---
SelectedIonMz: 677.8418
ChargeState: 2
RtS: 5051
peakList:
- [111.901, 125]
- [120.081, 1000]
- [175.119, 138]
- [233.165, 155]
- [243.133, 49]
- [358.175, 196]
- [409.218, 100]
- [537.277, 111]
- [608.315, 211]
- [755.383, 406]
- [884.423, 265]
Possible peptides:
1) (-17.03)-QVFLEFAQFSR: 99%
Theoretical neutral mass: 1353.6717 Da
Precursor mass error: -2.0 ppm
Share of listed intensity explained: 90%
Backbone bonds with an ion: 7 of 10
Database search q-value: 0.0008
Source protein: Heat shock protein DnaJ-like (Synpcc7942_2306, Q31KT3)
Location: 31-41
Neutral mass: 1353.669 Da
Assignments: immonium F at 120.081, y1 at 175.119, int(LE) at 243.133, b3 at 358.175, y3 at 409.218, y4 at 537.277, y5 at 608.315, y6 at 755.383, y7 at 884.423

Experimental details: Derived from Synechococcus elongatus PCC 7942 = FACHB-805. enzyme=trypsin. Mass spectrometer used: Q Exactive.